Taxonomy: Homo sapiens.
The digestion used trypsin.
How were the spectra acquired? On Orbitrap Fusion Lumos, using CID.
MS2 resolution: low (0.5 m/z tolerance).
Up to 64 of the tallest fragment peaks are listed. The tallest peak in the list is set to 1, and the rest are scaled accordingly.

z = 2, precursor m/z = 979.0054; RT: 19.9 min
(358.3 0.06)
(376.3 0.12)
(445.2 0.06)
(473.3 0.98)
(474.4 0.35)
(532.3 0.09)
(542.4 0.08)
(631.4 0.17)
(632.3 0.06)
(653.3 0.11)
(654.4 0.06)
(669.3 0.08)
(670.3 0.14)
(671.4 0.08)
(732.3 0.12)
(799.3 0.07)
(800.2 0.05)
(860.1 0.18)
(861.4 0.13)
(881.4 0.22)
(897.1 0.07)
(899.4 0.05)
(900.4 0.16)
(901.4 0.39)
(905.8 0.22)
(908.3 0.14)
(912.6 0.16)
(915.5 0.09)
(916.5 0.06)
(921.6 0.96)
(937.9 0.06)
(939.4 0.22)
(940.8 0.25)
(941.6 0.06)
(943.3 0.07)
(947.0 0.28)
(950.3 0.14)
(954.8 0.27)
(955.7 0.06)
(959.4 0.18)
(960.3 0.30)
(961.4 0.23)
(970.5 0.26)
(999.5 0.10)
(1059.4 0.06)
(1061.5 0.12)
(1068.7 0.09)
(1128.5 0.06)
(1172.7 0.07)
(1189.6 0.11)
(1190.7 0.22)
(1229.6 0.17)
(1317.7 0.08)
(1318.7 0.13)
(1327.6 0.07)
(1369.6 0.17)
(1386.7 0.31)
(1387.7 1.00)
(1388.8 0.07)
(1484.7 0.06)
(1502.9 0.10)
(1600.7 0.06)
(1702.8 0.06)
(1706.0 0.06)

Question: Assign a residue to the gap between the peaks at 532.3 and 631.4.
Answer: The gap comes to 99.1. The residue that fits is valine (V), residue mass 99.1.

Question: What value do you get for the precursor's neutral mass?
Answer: Using (m/z − 1.00728) × 2, the mass is 1955.996 Da.

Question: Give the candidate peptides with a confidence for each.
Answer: (+229.16)-QSSVTQVTEQS(+79.97)PK(+229.16)
ID confidence: 0.99

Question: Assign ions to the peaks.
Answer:
- y1, 376.3
- b2, 445.2
- y2, 473.3
- y2 isotope, 474.4
- b3, 532.3
- y3-98, 542.4
- b4, 631.4
- b4 isotope, 632.3
- y4-98, 670.3
- b5, 732.3
- y5-98, 799.3
- y5, 897.1
- y6-98, 900.4
- b7, 959.4
- y7-98, 999.5
- b9, 1189.6
- b10, 1317.7
- y10-98, 1327.6
- b11-98, 1386.7
- b11, 1484.7

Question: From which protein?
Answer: Zinc finger protein 638 (ZNF638, Q14966), residues 118 to 130.

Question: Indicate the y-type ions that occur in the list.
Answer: y1, y2 and y5.

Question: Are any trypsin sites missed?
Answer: No.

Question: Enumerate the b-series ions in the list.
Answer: b2, b3, b4, b5, b7, b9, b10 and b11.